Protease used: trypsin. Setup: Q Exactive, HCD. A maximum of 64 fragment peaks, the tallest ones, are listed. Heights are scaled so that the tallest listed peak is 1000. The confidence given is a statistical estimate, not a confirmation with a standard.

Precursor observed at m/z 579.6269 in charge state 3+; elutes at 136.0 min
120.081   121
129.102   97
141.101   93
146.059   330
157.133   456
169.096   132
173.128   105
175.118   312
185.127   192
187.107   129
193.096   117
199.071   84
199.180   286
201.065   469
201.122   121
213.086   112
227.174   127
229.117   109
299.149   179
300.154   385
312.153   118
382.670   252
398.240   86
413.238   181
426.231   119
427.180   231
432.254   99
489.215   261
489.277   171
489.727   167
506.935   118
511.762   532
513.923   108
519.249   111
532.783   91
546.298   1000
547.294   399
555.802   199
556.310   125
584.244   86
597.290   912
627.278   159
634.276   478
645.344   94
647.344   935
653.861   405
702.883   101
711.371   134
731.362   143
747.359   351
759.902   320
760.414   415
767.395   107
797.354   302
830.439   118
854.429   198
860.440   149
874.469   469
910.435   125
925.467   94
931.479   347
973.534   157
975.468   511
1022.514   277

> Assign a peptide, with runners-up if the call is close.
{"W[Dioxidation]PDPVHVNITGGGVTR": "90%"}

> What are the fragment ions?
175.118 y1 | 432.254 y4 | 489.277 y5 | 546.298 y6 | 647.344 y7 | 874.469 y9 | 973.534 y10 | 555.802 y11^2 | 653.861 y13^2 | 711.371 y14^2 | 759.902 y15^2 | 506.935 y15^3 | 627.278 b5 | 382.670 b6^2 | 731.362 b14^2 | 547.294 y11-NH3^2 | 645.344 y13-NH3^2 | 312.153 DPV internal